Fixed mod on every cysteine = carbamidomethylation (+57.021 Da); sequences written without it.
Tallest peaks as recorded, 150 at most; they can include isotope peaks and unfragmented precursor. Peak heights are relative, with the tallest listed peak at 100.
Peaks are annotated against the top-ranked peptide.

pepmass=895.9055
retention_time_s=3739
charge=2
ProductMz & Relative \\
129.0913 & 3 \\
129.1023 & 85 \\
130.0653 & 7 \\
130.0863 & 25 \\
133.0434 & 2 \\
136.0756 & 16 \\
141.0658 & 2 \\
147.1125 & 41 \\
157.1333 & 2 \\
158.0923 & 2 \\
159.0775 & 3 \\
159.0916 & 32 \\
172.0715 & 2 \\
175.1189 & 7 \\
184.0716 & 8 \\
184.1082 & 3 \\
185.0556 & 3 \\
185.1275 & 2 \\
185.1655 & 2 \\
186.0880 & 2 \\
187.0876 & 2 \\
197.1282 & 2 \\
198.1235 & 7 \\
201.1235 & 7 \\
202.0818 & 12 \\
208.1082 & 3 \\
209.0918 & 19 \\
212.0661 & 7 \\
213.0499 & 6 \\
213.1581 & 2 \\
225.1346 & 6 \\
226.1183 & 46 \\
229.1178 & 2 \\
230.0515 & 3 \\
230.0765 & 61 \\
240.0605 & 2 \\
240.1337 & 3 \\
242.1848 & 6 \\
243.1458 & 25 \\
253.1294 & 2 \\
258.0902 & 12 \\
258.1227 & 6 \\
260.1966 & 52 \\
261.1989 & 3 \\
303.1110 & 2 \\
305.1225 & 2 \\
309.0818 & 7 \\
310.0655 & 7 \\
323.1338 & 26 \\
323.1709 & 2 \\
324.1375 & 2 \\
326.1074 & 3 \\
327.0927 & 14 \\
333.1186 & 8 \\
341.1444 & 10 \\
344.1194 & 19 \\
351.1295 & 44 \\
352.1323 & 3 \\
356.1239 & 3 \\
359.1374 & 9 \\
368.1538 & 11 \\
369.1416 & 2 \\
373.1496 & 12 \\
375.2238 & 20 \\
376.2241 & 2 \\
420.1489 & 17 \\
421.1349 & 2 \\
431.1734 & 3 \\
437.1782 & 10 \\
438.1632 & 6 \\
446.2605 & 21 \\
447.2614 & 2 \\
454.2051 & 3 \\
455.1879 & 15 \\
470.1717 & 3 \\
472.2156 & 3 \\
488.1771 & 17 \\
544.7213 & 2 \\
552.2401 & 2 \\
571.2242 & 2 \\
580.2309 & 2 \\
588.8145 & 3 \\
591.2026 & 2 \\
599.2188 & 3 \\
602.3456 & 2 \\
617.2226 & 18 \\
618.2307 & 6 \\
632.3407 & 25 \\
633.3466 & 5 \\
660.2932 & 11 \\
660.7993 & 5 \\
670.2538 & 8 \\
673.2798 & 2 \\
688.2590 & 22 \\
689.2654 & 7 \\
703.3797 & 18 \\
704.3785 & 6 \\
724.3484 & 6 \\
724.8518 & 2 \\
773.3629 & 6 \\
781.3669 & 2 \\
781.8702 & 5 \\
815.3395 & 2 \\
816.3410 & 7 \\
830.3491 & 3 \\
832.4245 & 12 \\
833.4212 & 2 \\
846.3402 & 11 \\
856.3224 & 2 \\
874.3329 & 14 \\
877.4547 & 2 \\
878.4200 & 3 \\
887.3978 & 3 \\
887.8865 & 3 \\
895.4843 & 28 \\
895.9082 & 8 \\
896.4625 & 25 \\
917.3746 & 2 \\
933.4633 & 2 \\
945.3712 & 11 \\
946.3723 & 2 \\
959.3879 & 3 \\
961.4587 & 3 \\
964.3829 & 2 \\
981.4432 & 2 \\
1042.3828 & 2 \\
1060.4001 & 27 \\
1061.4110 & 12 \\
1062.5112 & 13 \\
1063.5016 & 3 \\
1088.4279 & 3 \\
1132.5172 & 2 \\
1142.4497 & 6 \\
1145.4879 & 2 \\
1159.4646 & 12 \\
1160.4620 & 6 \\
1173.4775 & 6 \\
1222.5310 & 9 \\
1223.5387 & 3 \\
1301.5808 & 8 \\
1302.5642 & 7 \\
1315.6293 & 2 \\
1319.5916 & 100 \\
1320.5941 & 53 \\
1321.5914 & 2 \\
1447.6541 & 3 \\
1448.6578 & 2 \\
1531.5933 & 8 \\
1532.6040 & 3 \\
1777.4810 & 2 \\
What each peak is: 147.1125 = y1 | 260.1966 = y2 | 375.2238 = y3 | 446.2605 = y4 | 632.3407 = y5 | 703.3797 = y6 | 832.4245 = y7 | 961.4587 = y8 | 1062.5112 = y9 | 1222.5310 = y10 | 1319.5916 = y11 | 660.2932 = y11++ | 724.3484 = y12++ | 781.3669 = y13++ | 230.0765 = b2 | 344.1194 = b3 | 472.2156 = b4 | 830.3491 = b7 | 959.3879 = b8 | 1088.4279 = b9 | 544.7213 = b9++ | 1159.4646 = b10 | 580.2309 = b10++ | 673.2798 = b11++ | 1531.5933 = b13 | 129.1023 = y1-H2O | 130.0863 = y1-NH3 | 242.1848 = y2-H2O | 1301.5808 = y11-H2O | 1302.5642 = y11-NH3 | 212.0661 = b2-H2O | 213.0499 = b2-NH3 | 326.1074 = b3-H2O | 327.0927 = b3-NH3 | 454.2051 = b4-H2O | 455.1879 = b4-NH3 | 552.2401 = b5-NH3 | 1142.4497 = b10-NH3 | 571.2242 = b10-H2O++ | 202.0818 = a2 | 887.3978 = precursor-NH3++ | 895.9082 = precursor++ | 201.1235 = int(DL-CO) | 229.1178 = int(DL) | 243.1458 = int(NK) | 258.0902 = int(PC) | 258.1227 = int(AW) | 359.1374 = int(PCT) | 373.1496 = int(WAD) | 431.1734 = int(TEEA) | 488.1771 = int(PCTE) | 617.2226 = int(PCTEE) | 688.2590 = int(PCTEEA) | 133.0434 = Imm-C(cam) | 159.0916 = Imm-W | 261.1989 = y2 iso1 | 376.2241 = y3 iso1 | 447.2614 = y4 iso1 | 618.2307 = int(PCTEE) iso1 | 633.3466 = y5 iso1 | 660.7993 = y11++ iso1 | 689.2654 = int(PCTEEA) iso1 | 704.3785 = y6 iso1 | 724.8518 = y12++ iso1 | 833.4212 = y7 iso1 | 1160.4620 = b10 iso1 | 1223.5387 = y10 iso1 | 1320.5941 = y11 iso1 | 1321.5914 = y11 iso2 | 1532.6040 = b13 iso1
Sequences that fit:
  NDNKPCTEEAWADLK (99%)
Modifications: only the fixed ones; Elemental formula: C75H115N21O28S; Calculated mass: 1789.7941 Da; Precursor error: +1.3 ppm; Cleavages seen: 13 of 14; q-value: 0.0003; Observed mass: 1789.796 Da

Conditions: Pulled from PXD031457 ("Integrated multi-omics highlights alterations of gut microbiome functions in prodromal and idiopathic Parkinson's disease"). Experimental condition: organism: human gut metagenome; material: feces. Digestion enzyme: trypsin. Recorded on Q Exactive HF.